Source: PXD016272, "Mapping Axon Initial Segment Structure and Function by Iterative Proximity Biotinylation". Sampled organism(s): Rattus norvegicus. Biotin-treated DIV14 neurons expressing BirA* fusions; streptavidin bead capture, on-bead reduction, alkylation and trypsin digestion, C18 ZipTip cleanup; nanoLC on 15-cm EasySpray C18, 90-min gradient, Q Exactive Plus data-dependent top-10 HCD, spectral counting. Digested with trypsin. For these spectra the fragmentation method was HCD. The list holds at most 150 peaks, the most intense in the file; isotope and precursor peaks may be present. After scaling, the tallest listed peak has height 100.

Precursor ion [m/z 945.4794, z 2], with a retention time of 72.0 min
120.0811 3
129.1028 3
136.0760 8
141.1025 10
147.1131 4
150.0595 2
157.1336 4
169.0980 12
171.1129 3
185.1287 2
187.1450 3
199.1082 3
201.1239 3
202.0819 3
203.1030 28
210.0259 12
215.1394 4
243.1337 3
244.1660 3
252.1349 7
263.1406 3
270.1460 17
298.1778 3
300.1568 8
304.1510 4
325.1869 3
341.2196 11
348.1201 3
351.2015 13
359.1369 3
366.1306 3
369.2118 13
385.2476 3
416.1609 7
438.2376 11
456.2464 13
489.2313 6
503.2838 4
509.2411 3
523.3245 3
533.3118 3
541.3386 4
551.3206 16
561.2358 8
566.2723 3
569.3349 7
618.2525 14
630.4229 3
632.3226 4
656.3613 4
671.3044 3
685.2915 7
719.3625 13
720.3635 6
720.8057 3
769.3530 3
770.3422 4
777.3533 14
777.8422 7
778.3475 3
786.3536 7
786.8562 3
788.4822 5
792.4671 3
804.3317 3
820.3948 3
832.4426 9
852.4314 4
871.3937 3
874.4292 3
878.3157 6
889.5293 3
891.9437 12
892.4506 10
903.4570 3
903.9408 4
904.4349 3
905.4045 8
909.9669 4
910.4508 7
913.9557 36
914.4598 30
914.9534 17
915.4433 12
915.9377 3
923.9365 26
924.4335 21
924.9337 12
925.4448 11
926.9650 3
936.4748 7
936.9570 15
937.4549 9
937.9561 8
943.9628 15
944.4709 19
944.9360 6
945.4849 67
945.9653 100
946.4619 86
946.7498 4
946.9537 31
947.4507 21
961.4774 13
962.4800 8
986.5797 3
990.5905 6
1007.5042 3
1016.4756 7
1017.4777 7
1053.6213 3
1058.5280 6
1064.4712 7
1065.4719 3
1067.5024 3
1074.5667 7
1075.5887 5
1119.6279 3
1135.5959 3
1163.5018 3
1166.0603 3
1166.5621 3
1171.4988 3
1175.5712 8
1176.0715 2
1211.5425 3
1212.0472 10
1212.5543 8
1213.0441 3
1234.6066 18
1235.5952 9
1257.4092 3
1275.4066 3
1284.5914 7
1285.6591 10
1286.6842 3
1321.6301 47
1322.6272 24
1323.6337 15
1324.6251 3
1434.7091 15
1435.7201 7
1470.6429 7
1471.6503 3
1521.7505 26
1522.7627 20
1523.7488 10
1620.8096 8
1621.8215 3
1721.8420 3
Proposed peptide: APTVSISC(cam)LELSENLEK
Match probability: 99%
Bond coverage: 14 of 16; Observed mass: 1888.944 Da; Residues whose order the peaks leave open: N14-E16
Matched peaks:
y1-H2O: 129.1028
a2: 141.1025
y1: 147.1131
b2: 169.0980
internal-PT-CO: 171.1129
internal-PT: 199.1082
internal-TV: 201.1239
internal-LE-CO: 215.1394
internal-LE: 243.1337
b3-H2O: 252.1349
b3: 270.1460
internal-PTV: 298.1778
a4: 341.2196
b4-H2O: 351.2015
b4: 369.2118
b5-H2O: 438.2376
b5: 456.2464
y4: 503.2838
a6: 541.3386
b6-H2O: 551.3206
b6: 569.3349
y5: 632.3226
b7: 656.3613
y6: 719.3625
y6 isotope: 720.3635
y7: 832.4426
y15-H2O++: 852.4314
y16++: 909.9669
p-H2O++: 936.4748
p-NH3++: 936.9570
p-NH3++ isotope: 937.4549
p-NH3++ 2nd isotope: 937.9561
p++: 945.4849
y8: 961.4774
y8 isotope: 962.4800
b10: 1058.5280
y9: 1074.5667
y10: 1234.6066
y11: 1321.6301
y11 isotope: 1322.6272
y11 2nd isotope: 1323.6337
y12: 1434.7091
y12 isotope: 1435.7201
y13: 1521.7505
y13 isotope: 1522.7627
y14: 1620.8096
y14 isotope: 1621.8215
y15: 1721.8420